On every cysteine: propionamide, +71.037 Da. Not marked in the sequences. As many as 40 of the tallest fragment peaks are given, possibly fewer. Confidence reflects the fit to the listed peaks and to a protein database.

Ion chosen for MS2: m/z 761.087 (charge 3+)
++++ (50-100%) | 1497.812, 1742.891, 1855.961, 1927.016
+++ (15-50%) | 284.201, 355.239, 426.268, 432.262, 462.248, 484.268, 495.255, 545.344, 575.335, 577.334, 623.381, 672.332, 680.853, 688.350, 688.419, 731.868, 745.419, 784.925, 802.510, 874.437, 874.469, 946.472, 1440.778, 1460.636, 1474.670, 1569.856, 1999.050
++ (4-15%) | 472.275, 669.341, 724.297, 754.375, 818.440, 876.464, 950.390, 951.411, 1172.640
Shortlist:
  GLIAAICAGPTALLAHEIGFGSK, probability 90%
Modifications: only the fixed ones | Theoretical neutral mass: 2280.2300 Da | Share of listed intensity explained: 41% | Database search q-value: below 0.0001 | Protein match: Parkinson disease protein 7 (PARK7, Q99497) | Position in protein: 100-122 | Taxon: Homo sapiens | Measured neutral mass: 2280.239 Da | Order not fixed by the main ion series: G1-I3, P10-A15, H16-I18, G19-K23
Explained peaks: 495.255 is y5+; 874.437 is y8+; 1440.778 is y14+; 1497.812 is y15+; 784.925 is y16++; 1742.891 is y17+; 1855.961 is y18+; 1927.016 is y19+; 284.201 is b3+; 355.239 is b4+; 426.268 is b5+

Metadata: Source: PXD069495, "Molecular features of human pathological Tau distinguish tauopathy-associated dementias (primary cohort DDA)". Derived from Homo sapiens. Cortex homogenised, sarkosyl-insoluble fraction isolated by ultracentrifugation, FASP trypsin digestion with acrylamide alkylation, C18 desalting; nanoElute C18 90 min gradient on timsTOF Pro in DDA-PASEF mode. Experimental condition: material: cerebral cortex; clinical group: chronic traumatic encephalopathy; extract: sarkosyl-insoluble fraction. Digestion: trypsin. Data were collected on timsTOF Pro.